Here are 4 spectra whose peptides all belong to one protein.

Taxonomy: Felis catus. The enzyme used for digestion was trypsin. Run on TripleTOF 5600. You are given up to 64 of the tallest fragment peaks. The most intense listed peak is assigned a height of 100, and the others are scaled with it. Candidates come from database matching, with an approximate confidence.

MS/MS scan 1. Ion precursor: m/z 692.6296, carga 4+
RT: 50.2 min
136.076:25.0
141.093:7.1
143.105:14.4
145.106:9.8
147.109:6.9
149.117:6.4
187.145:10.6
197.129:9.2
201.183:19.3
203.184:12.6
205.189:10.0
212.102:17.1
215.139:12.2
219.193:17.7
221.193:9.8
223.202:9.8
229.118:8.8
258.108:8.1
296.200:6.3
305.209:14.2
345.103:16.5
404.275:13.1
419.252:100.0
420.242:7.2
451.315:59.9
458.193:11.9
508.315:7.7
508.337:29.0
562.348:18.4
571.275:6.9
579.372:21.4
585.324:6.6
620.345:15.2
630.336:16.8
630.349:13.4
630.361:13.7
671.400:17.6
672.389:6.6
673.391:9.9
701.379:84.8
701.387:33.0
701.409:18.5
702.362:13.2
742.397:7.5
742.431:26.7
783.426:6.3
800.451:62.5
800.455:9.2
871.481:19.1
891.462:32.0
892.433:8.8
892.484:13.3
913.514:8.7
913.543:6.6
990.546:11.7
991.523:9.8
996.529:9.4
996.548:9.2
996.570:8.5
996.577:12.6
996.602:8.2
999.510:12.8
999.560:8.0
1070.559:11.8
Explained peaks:
| m/z | ion |
|---|---|
| 451.315 | y1 |
| 579.372 | y2 |
| 742.431 | y3 |
| 871.481 | y4 |
| 999.560 | y5 |
| 1070.559 | y6 |
| 419.252 | b1 |
| 630.349 | b3 |
| 701.387 | b4 |
| 800.455 | b5 |
| 913.543 | b6 |
| 562.348 | y2-NH3 |
| 783.426 | b5-NH3 |
| 996.577 | b7-H2O |
| 673.391 | a4 |
| 345.103 | internal DDN |
| 136.076 | immonium Y |
Best match: [+304.2054]-NPNAVLTLIDDNLAQEYQK[+304.2054]
Estimated probability: 99%
Next best: none

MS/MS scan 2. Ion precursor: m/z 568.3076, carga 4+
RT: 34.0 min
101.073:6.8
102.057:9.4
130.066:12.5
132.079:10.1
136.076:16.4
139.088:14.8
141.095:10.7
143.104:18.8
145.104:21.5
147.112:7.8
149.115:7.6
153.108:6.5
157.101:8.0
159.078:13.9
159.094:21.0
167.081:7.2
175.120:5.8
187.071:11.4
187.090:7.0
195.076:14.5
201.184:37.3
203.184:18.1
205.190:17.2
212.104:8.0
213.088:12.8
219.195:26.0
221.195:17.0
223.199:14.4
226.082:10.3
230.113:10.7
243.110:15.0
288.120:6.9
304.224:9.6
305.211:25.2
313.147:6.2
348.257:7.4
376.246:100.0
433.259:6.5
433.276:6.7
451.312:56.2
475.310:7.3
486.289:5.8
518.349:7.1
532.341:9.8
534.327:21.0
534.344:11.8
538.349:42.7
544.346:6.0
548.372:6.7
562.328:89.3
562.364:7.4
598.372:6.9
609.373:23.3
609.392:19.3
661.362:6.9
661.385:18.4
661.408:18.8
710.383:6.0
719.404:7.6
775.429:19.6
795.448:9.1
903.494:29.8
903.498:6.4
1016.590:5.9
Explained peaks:
| m/z | ion |
|---|---|
| 451.312 | y1 |
| 538.349 | y2 |
| 609.392 | y3 |
| 795.448 | y5 |
| 376.246 | b1 |
| 562.328 | b2 |
| 661.408 | b3 |
| 775.429 | b4 |
| 903.498 | b5 |
| 1016.590 | b6 |
| 348.257 | a1 |
| 534.327 | a2 |
| 159.078 | internal TG |
| 187.071 | internal GE |
| 212.104 | internal TQ-H2O |
| 230.113 | internal TQ |
| 243.110 | internal NQ |
| 288.120 | internal TGE |
| 159.094 | immonium W |
| 305.211 | cleaved tag |
Best match: [+304.2054]-AWVNQLETQTGEASK[+304.2054]
Estimated probability: 99%
Next best: none

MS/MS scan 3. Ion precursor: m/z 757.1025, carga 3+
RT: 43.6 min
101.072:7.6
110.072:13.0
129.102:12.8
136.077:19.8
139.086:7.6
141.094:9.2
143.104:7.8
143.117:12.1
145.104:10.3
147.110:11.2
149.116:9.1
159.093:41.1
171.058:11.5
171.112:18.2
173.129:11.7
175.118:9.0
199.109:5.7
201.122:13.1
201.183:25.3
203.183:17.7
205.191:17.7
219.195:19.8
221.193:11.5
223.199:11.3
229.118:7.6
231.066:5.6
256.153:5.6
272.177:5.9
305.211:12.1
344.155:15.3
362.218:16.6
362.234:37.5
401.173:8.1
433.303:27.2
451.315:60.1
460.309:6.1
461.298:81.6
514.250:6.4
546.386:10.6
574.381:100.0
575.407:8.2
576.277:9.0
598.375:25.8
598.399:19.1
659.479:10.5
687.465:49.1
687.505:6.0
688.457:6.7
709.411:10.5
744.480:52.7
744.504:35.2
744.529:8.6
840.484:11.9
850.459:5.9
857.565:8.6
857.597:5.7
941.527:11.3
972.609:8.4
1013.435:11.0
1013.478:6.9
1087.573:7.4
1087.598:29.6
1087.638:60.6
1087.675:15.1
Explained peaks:
| m/z | ion |
|---|---|
| 451.315 | y1 |
| 598.375 | y2 |
| 840.484 | y4 |
| 941.527 | y5 |
| 362.234 | b1 |
| 461.298 | b2 |
| 574.381 | b3 |
| 687.465 | b4 |
| 744.480 | b5 |
| 857.565 | b6 |
| 972.609 | b7 |
| 1087.638 | b8 |
| 709.411 | y3-NH3 |
| 433.303 | a2 |
| 546.386 | a3 |
| 143.117 | internal LG-CO |
| 171.112 | internal LG |
| 201.122 | internal ID-CO |
| 229.118 | internal ID |
| 344.155 | internal QTN |
| 101.072 | immonium Q |
| 305.211 | cleaved tag |
Best match: [+304.2054]-GVLLGIDDLQTNQFK[+304.2054]
Estimated probability: 99%
Next best: none

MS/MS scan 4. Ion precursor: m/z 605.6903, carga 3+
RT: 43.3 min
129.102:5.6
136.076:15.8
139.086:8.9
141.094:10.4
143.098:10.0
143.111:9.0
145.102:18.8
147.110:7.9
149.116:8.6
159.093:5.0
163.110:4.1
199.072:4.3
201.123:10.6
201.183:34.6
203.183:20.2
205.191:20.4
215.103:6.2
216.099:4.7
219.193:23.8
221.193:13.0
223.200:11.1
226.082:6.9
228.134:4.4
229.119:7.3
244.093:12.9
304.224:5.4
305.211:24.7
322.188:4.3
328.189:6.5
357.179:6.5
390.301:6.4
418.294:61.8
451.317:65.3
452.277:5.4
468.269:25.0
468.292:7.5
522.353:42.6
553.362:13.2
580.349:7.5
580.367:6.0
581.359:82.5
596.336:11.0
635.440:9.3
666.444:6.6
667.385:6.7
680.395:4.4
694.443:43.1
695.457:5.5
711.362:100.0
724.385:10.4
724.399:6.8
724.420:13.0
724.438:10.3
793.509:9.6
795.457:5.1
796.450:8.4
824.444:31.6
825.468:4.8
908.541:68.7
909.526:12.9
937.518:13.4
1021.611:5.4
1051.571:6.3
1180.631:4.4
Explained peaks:
| m/z | ion |
|---|---|
| 451.317 | y1 |
| 522.353 | y2 |
| 635.440 | y3 |
| 468.269 | b1 |
| 596.336 | b2 |
| 711.362 | b3 |
| 824.444 | b4 |
| 937.518 | b5 |
| 1051.571 | b6 |
| 1180.631 | b7 |
| 796.450 | a4 |
| 357.179 | internal QDI |
| 136.076 | immonium Y |
| 305.211 | cleaved tag |
Best match: [+304.2054]-YQDILNEIAK[+304.2054]
Estimated probability: 90%
Next best: none

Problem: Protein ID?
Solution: IQ motif containing GTPase activating protein 2 (IQGAP2, A0ABI7Z515).